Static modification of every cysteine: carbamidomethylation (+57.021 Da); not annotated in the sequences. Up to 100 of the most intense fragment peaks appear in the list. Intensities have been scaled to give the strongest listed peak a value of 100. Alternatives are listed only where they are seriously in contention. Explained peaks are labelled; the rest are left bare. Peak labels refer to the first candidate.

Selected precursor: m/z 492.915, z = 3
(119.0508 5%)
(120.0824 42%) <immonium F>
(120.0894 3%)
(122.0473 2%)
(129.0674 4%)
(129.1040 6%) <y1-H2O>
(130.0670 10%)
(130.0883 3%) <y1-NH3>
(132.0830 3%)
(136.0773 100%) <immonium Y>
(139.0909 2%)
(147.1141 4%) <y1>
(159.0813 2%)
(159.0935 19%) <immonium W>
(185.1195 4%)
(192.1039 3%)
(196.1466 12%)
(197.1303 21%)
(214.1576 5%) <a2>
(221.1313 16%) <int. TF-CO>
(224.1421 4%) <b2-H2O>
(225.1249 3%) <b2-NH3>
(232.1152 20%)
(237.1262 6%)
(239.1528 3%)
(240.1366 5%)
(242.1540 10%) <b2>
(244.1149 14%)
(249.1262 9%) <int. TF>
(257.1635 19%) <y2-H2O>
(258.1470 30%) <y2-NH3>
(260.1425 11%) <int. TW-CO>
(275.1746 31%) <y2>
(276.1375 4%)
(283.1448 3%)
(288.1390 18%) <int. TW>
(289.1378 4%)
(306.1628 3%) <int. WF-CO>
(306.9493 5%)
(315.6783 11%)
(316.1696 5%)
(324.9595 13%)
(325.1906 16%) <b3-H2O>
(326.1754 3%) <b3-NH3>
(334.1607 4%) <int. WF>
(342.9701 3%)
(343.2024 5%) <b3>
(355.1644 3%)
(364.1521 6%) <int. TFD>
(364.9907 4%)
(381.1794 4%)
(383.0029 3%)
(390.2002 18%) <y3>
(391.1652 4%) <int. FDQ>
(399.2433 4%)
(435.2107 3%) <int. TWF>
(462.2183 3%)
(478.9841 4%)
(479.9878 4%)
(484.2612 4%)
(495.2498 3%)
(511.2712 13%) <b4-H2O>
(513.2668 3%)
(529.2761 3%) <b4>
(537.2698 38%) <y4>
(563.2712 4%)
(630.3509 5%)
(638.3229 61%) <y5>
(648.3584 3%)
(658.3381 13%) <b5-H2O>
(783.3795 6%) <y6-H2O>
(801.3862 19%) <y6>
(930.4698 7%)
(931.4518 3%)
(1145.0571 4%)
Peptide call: QLTWFYTFDQK
P(correct): 0.99
Modified residues: none
Chemical formula: C72H97N15O19
Matched intensity: 70%
Cleavages seen: 9 of 10
Measured neutral mass: 1475.723 Da
Residues the ladder does not order: Q1-L2

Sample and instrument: The sample was sourced from Homo sapiens. Proteolysis: trypsin. These are HCD spectra.